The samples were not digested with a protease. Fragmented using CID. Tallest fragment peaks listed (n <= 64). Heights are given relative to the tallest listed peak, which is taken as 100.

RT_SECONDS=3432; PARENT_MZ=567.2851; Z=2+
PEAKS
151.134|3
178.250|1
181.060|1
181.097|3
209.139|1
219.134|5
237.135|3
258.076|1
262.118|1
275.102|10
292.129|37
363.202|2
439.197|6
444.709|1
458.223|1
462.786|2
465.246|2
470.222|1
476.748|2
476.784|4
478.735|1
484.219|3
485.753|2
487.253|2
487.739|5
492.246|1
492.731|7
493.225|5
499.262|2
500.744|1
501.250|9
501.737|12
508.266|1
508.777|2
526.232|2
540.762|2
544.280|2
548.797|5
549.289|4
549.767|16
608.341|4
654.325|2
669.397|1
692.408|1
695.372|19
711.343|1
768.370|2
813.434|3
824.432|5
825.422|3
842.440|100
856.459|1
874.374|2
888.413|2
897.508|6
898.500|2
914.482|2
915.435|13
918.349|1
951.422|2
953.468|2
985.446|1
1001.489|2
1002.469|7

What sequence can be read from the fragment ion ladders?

Charge 2+ and m/z 567.2851 put the neutral mass of the precursor at 1132.556 Da.

y series read C-terminus first; origin at water plus a proton (19.018):
y2 219.134: +200.116 = a gap (could be L/I + S, or T + V, in either order)
y 608.341: +389.207 = residues left unassigned
y 695.372: +87.031 = S
y 842.440: +147.068 = F
From the end of the y ladder to the whole peptide (MH+): 291.12 = a gap (could be Q + Y, in either order)

b series, N-terminal residue first, counted from a proton (1.007):
b2 292.129: +291.122 = a gap (could be Q + Y, in either order)
b3 439.197: +147.068 = F
b4 526.232: +87.035 = S
b5 654.325: +128.093 = K
b6 768.370: +114.045 = N
b7 915.435: +147.065 = F
b8 1002.469: +87.034 = S
Between the last b ion and the whole peptide (MH+ - H2O): 113.08 = L/I

So far the sequence reads [291.122 Da]FSKNFSL, with masses in place of the unread parts. I and L are not distinguished.

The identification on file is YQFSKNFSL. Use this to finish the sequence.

YQ accounts for the 291.122 gap (calc. 291.122).
The whole peptide comes to 1132.555 Da, against 1132.556 measured.

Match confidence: confident, 99%
Ions assigned: 842.440 [y7] | 292.129 [b2] | 695.372 [y6] | 915.435 [b7] | 501.737 [b8^2] | 275.102 [b2-NH3] | 492.731 [b8-H2O^2] | 1002.469 [b8] | 439.197 [b3] | 219.134 [y2] | 824.432 [y7-H2O] | 493.225 [b8-NH3^2] | 608.341 [y5] | 526.232 [b4] | 654.325 [b5] | 476.748 [y8-H2O^2] | 768.370 [b6] | 485.753 [y8^2] | 363.202 [int FSK] | 953.468 [y8-NH3] | 458.223 [b7^2] | 262.118 [int NF] | 985.446 [b8-NH3]
Looks chimeric with: HVIDVKFLY [z=2] - 237.135 [b2] | 465.246 [b4] | 669.397 [y5] | 692.408 [b6] | 897.508 [y7]